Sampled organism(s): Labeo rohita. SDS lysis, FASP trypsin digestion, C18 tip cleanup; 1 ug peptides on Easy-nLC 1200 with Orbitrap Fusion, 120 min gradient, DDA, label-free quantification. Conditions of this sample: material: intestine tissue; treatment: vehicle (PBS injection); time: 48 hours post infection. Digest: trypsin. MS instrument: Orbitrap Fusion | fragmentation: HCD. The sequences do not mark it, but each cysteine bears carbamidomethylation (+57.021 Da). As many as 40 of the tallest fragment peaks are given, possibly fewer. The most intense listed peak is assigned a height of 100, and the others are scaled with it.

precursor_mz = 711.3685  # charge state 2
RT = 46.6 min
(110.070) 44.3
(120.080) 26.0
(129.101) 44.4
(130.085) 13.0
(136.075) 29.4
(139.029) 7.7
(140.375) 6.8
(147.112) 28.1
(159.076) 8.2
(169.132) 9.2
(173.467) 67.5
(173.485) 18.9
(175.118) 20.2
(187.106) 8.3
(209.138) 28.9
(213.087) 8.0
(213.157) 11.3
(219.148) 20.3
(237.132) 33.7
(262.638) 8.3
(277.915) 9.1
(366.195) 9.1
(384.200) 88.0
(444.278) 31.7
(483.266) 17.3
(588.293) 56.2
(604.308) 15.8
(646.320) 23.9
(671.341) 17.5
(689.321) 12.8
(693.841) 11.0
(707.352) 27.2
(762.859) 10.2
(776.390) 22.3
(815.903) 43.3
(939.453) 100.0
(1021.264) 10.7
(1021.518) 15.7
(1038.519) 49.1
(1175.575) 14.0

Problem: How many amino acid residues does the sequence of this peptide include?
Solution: Residues: 12.

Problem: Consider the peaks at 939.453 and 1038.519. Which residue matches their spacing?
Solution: Peak-to-peak difference 99.066; matches valine (V), residue mass 99.068.

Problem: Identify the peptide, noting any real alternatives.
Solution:
1. FVHVYATCPSIK 99%

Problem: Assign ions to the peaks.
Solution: H immonium = 110.070 | F immonium = 120.080 | y(1)-H2O = 129.101 | y(1)-NH3 = 130.085 | Y immonium = 136.075 | y(1) = 147.112 | internal VH-CO = 209.138 | a(2) = 219.148 | internal VH = 237.132 | b(3) = 384.200 | y(4) = 444.278 | b(4) = 483.266 | y(10)²⁺ = 588.293 | y(5) = 604.308 | y(7) = 776.390 | y(8) = 939.453 | y(9) = 1038.519 | y(10) = 1175.575

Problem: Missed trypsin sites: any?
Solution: No site was missed.

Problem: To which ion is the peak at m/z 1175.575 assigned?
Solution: m/z 1175.575 = y(10); the last 10 residues (HVYATCPSIK), charge 1+.

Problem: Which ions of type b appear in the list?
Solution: b3 and b4.